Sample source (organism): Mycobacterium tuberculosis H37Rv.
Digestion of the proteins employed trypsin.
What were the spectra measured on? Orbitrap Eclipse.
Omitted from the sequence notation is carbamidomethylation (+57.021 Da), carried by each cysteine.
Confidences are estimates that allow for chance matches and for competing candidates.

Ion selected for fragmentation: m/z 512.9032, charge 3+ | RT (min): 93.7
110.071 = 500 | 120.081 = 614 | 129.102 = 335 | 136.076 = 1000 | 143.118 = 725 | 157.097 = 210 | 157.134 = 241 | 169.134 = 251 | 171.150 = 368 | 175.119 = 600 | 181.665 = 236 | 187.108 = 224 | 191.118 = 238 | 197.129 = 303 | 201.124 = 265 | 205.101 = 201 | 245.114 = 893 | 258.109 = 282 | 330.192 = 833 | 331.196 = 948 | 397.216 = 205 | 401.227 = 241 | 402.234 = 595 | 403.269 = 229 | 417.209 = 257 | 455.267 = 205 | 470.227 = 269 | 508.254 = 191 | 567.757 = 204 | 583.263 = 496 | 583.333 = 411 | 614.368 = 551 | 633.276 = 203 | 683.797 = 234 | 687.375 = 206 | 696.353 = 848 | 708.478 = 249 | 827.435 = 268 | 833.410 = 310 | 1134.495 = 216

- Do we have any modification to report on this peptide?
  None.

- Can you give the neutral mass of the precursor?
  1535.688 Da, obtained as 3 × (m/z − 1.00728).

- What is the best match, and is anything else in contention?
  GLTMDDAHIFCTR (99%)

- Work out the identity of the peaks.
  y5 at 696.35; a2 at 143.12; imm. F at 120.08; y1 at 175.12; imm. H at 110.07; y4 at 583.26; y6 at 833.41; y6++ at 417.21; y11++ at 683.80; y9 at 1134.50; y9++ at 567.76; y10++ at 633.28

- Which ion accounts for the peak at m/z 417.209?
  The peak at m/z 417.209 is the ion y6++, which here means the last 6 residues (HIFCTR), charge 2+.

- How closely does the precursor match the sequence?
  The expected m/z is 512.9026, making the error +1.1 ppm.

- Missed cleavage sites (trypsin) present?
  It has none.

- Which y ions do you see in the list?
  y1, y4, y5, y6, y9, y10 and y11.